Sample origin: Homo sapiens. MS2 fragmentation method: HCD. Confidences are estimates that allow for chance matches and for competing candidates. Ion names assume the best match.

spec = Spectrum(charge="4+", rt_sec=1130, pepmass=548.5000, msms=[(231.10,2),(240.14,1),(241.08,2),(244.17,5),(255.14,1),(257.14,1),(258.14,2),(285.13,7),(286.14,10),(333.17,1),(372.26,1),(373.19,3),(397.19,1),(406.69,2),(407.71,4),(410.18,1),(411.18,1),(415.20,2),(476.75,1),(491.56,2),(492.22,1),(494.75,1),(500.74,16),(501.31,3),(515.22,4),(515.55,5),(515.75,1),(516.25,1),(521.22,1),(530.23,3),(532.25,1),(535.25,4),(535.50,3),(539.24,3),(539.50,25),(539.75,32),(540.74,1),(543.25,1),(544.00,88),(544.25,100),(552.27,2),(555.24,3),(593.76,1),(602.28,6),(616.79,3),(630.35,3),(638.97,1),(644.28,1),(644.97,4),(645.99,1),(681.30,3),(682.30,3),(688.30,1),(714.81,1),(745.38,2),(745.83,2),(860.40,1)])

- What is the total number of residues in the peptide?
  It contains 18 residues.

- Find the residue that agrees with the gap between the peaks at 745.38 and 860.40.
  That is a gap of 115.02, so it matches aspartate (D) (residue mass 115.03).

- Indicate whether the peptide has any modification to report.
  The answer is no.

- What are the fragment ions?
  parent-NH3 4+ 544.25, parent-H2O 4+ 544.00, y15 3+ 602.28, y2 244.17, y16 3+ 644.97, b17 3+ 682.30, y5 630.35, b5-H2O 555.24, y11 2+ 681.30, y10 2+ 616.79, y4 501.31, y6 2+ 373.19, internal EK 258.14, b2-H2O 241.08, b7-H2O 2+ 406.69, a2 231.10, y6 745.38, y9 2+ 552.27, y12 2+ 745.83, y7 860.40, y17 4+ 516.25, b13 3+ 521.22, internal EK-H2O 240.14, y9-H2O 2+ 543.25, b12-H2O 2+ 714.81, y3 372.26, y8 2+ 494.75

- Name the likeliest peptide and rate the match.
  EEKGEKEEEDKDDEEKPK
Probability correct: 90%
Alternatives: -